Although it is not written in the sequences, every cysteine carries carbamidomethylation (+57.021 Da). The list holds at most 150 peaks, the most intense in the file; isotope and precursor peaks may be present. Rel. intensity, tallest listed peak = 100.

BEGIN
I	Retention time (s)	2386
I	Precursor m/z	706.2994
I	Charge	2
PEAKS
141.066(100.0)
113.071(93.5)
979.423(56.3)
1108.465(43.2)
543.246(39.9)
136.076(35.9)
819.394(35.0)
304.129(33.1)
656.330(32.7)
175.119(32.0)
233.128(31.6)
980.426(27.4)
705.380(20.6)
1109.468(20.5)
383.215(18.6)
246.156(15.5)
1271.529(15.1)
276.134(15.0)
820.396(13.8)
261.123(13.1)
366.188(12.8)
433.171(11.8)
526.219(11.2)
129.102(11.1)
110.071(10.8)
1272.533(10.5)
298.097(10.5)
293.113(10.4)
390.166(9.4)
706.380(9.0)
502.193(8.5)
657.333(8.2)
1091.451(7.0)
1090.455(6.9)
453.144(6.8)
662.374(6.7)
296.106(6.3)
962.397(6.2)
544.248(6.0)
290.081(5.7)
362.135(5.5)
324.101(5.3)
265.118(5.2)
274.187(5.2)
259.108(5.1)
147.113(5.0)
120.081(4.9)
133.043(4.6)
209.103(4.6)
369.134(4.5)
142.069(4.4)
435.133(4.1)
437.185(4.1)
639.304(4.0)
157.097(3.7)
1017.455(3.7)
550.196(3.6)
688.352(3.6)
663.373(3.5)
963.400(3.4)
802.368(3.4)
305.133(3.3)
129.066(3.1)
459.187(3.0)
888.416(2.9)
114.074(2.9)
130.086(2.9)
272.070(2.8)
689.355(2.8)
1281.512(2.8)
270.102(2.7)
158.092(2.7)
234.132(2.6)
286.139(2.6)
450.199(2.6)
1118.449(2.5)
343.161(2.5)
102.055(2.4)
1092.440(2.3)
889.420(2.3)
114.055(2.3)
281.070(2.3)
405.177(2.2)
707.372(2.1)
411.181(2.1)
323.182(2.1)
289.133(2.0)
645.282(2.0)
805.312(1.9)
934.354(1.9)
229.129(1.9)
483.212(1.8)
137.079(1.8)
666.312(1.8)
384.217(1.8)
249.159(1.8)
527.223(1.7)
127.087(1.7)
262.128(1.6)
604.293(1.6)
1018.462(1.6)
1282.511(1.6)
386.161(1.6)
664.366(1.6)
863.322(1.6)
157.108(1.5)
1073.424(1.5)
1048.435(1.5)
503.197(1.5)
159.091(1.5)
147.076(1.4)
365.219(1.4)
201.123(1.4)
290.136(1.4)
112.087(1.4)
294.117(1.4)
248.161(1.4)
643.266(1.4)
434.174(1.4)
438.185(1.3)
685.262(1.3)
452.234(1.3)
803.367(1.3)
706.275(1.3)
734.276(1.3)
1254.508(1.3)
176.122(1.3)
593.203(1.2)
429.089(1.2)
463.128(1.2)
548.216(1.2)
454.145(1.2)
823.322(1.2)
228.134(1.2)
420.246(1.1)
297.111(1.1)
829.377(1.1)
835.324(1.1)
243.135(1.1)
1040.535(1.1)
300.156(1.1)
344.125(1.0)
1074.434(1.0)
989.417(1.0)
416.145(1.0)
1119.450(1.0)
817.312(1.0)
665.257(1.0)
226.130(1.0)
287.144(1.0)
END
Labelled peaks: 175.119 (y1), 246.156 (y2), 383.215 (y3), 543.246 (y4), 656.330 (y5), 819.394 (y6), 979.423 (y7), 1108.465 (y8), 1271.529 (y9), 141.066 (b1), 304.129 (b2), 433.171 (b3), 593.203 (b4), 157.108 (y1-H2O), 158.092 (y1-NH3), 229.129 (y2-NH3), 366.188 (y3-NH3), 526.219 (y4-NH3), 639.304 (y5-NH3), 802.368 (y6-NH3), 962.397 (y7-NH3), 1090.455 (y8-H2O), 1254.508 (y9-NH3), 113.071 (a1), 276.134 (a2), 405.177 (a3), 209.103 (internal HA), 265.118 (internal YE-CO), 270.102 (internal CH-CO), 272.070 (internal EC-H2O), 290.081 (internal EC), 293.113 (internal YE), 296.106 (internal CY-CO), 298.097 (internal CH), 324.101 (internal CY), 369.134 (internal CHA), 411.181 (internal ICH), 435.133 (internal YEC-H2O), 437.185 (internal CYI), 453.144 (internal YEC), 102.055 (imm(E)), 110.071 (imm(H)), 112.087 (imm(R-NH3)), 133.043 (imm(C(cam))), 136.076 (imm(Y)), 114.074 (a1 isotope), 137.079 (imm(Y) isotope), 142.069 (b1 isotope), 176.122 (y1 isotope), 294.117 (internal YE isotope), 297.111 (internal CY-CO isotope), 305.133 (b2 isotope), 384.217 (y3 isotope), 434.174 (b3 isotope), 438.185 (internal CYI isotope), 454.145 (internal YEC isotope), 527.223 (y4-NH3 isotope), 544.248 (y4 isotope), 657.333 (y5 isotope), 803.367 (y6-NH3 isotope), 820.396 (y6 isotope), 963.400 (y7-NH3 isotope), 980.426 (y7 isotope), 1091.451 (y8-H2O isotope), 1109.468 (y8 isotope), 1272.533 (y9 isotope)
Putative IDs:
  [+43.0058]-PYECYICHAR, probability 99%
Modifications: carbamylation on the N-terminus | Error: +2.4 ppm | Bonds covered: 9 of 9 | Source protein: Transcriptional repressor CTCF (CTCF, P49711) | Measured neutral mass: 1410.584 Da | Residues whose order the peaks leave open: none

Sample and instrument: Sampled organism(s): Homo sapiens. Sample conditions: clinical group: histologically normal; time: adult; material: CD4+ T cells; extract: basic reversed-phase peptide fractionation; method: basic reversed-phase fractionation, LTQ Orbitrap Velos; fraction: 04. The proteins were cleaved with trypsin. The fragmentation method was HCD.